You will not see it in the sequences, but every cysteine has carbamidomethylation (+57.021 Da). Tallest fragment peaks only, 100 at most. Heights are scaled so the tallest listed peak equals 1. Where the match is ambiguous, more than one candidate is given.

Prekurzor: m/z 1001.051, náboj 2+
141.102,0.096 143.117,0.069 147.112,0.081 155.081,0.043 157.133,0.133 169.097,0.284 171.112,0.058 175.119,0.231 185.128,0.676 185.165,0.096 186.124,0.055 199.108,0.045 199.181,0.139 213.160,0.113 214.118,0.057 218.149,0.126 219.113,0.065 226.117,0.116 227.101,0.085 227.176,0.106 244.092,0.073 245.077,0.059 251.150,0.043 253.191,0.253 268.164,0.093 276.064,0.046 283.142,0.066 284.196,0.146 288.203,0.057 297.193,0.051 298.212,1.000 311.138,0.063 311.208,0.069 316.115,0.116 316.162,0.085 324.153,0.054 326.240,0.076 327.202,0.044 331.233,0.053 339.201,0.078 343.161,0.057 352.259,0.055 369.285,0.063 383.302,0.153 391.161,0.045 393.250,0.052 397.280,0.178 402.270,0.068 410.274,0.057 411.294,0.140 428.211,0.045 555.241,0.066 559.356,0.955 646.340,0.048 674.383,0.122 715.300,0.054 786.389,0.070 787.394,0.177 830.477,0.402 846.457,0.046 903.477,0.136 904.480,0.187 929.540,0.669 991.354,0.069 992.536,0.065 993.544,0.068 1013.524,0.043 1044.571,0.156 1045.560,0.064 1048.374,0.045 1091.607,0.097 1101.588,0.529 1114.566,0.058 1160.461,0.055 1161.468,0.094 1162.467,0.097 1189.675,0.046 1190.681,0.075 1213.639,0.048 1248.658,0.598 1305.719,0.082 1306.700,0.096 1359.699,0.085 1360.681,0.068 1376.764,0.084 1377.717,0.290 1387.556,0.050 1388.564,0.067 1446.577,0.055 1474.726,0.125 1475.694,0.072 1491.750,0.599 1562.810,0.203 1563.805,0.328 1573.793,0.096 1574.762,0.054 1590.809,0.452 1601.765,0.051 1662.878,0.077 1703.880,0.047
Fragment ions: 175.12 [y1+ +R], 288.20 [y2+ +L], 559.36 [y5+ +GTI], 674.38 [y6+ +D], 830.48 [y8+ +GV], 929.54 [y9+ +V], 1044.57 [y10+ +D], 1101.59 [y11+ +G], 1248.66 [y12+ +F], 1491.75 [y14+ +NE], 1590.81 [y15+ +V], 1703.88 [y16+ +I], 185.13 [b2+ +LA], 298.21 [b3+ +L], 411.29 [b4+ +I], 1359.70 [y13-H2O+], 1360.68 [y13-NH3+], 1474.73 [y14-NH3+], 1573.79 [y15-NH3+], 787.39 [y15-NH3++], 157.13 [a2+], 383.30 [a4+], 992.54 [parent-NH3++], 185.17 [int IV-CO], 186.12 [int VN-CO], 199.18 [int LI-CO], 213.16 [int IV], 214.12 [int VN], 227.18 [int LI], 244.09 [int NE], 327.20 [int IVN], 343.16 [int VNE], 391.16 [int NEF], 397.28 [int ALIV]
Putative peptide: LALIVNEFGDVGVDGTILR (0.99)
Elemental formula: C90H149N23O28; Theoretical neutral mass: 2000.0942 Da; Explained intensity: 60%; Protein: Cobalamin biosynthesis protein CobW (HYPDE_37138, N0B698); Location: 35-53; Precursor neutral mass: 2000.087 Da

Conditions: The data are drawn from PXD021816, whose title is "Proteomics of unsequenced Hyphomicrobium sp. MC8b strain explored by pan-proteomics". This one is from Hyphomicrobium sp. MC8b. Cell pellets lysed in LDS buffer with bead beating; short SDS-PAGE, single gel band in-gel trypsin digestion; nanoLC C18 90-min gradient on Q Exactive HF, Top20 data-dependent HCD, label-free quantification. Sample conditions: strain: MC8b; material: cells; medium: mineral minimal medium; time: exponential phase; genome: PRJEB40967. Proteolysis: trypsin. These spectra were measured on Q Exactive HF.